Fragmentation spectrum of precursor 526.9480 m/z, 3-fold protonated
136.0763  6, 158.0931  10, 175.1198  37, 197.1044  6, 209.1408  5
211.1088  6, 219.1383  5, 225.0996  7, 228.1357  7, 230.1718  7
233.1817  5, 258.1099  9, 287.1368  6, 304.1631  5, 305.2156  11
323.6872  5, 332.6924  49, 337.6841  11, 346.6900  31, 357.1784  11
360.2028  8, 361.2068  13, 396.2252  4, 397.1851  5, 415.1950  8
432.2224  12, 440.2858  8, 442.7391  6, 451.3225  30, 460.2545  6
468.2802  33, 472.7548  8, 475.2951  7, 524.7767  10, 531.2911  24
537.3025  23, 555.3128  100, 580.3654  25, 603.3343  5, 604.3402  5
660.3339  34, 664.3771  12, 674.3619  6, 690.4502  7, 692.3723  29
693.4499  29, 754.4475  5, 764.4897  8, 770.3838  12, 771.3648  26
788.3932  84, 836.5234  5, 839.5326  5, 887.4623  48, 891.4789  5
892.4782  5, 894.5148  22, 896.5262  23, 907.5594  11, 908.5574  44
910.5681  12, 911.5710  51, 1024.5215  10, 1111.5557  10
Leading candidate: [TMTpro]-YSHVQEVQER [99%]
Precursor mass error: +6.3 ppm
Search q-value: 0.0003
Explained peaks:
136.0763  6 "imm(Y)", 158.0931  10 "y1-NH3", 175.1198  37 "y1", 197.1044  6 "internal-SH-CO", 209.1408  5 "none"
211.1088  6 "none", 219.1383  5 "none", 225.0996  7 "internal-SH", 228.1357  7 "internal-VQ", 230.1718  7 "none"
233.1817  5 "none", 258.1099  9 "internal-QE", 287.1368  6 "y2-NH3", 304.1631  5 "y2", 305.2156  11 "intact tag"
323.6872  5 "none", 332.6924  49 "none", 337.6841  11 "b3-H2O 2+", 346.6900  31 "b3 2+", 357.1784  11 "internal-VQE"
360.2028  8 "none", 361.2068  13 "none", 396.2252  4 "b4 2+", 397.1851  5 "none", 415.1950  8 "y3-NH3"
432.2224  12 "y3", 440.2858  8 "a1", 442.7391  6 "none", 451.3225  30 "none", 460.2545  6 "b5 2+"
468.2802  33 "b1", 472.7548  8 "none", 475.2951  7 "none", 524.7767  10 "b6 2+", 531.2911  24 "y4"
537.3025  23 "b2-H2O", 555.3128  100 "b2", 580.3654  25 "none", 603.3343  5 "none", 604.3402  5 "none"
660.3339  34 "y5", 664.3771  12 "a3", 674.3619  6 "b3-H2O", 690.4502  7 "none", 692.3723  29 "b3"
693.4499  29 "none", 754.4475  5 "none", 764.4897  8 "none", 770.3838  12 "y6-H2O", 771.3648  26 "y6-NH3"
788.3932  84 "y6", 836.5234  5 "none", 839.5326  5 "none", 887.4623  48 "y7", 891.4789  5 "none"
892.4782  5 "none", 894.5148  22 "none", 896.5262  23 "none", 907.5594  11 "none", 908.5574  44 "none"
910.5681  12 "none", 911.5710  51 "none", 1024.5215  10 "y8", 1111.5557  10 "y9"

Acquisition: The sample was obtained from Mus musculus. Recorded for this sample: run type: fraction series; material: hippocampus; fraction: 27. enzyme=trypsin. Fragmentation was carried out by HCD, with Orbitrap Exploris 480 as the instrument.